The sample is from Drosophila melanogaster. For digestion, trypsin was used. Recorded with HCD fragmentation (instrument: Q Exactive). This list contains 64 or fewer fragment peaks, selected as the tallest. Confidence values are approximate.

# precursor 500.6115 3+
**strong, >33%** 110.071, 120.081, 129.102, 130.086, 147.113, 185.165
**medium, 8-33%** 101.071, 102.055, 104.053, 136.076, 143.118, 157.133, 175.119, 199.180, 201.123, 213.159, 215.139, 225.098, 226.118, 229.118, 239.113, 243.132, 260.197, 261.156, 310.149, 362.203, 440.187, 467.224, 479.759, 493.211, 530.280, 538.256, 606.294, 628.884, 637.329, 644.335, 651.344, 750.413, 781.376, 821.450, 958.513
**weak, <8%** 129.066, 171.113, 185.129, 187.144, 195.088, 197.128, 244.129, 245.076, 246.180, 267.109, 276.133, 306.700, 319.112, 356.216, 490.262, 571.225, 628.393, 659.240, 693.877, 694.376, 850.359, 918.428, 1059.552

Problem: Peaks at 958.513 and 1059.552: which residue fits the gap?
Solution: The gap is 101.039, which matches threonine (T), residue mass 101.048.

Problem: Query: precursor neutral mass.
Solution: That works out to 1498.813 Da: (m/z − 1.00728) × 3.

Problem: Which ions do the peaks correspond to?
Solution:
147.113: y1
261.156: y2
362.203: y3
490.262: y4
637.329: y5
821.450: y7
958.513: y8
479.759: y8^2
1059.552: y9
530.280: y9^2
644.335: y11^2
693.877: y12^2
213.159: b2
750.413: b7
129.102: y1-18
130.086: y1-17
244.129: y2-17
185.165: a2
157.133: AL-28 internal
185.129: AL internal
187.144: IT-28 internal
197.128: IT-18 internal
201.123: DI-28 internal
215.139: IT internal
229.118: DI internal
239.113: TH internal
276.133: FQ internal
310.149: THA internal
467.224: DITH internal
101.071: imm. Q
110.071: imm. H
120.081: imm. F
694.376: y12^2 iso1

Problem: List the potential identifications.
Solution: IVDITHALFQTNK
Chance of being right: 99%
Could also be: none close

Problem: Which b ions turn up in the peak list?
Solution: b2 and b7.

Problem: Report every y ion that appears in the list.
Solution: y1, y2, y3, y4, y5, y7, y8, y9, y11 and y12.

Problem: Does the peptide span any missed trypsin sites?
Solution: Count: 0.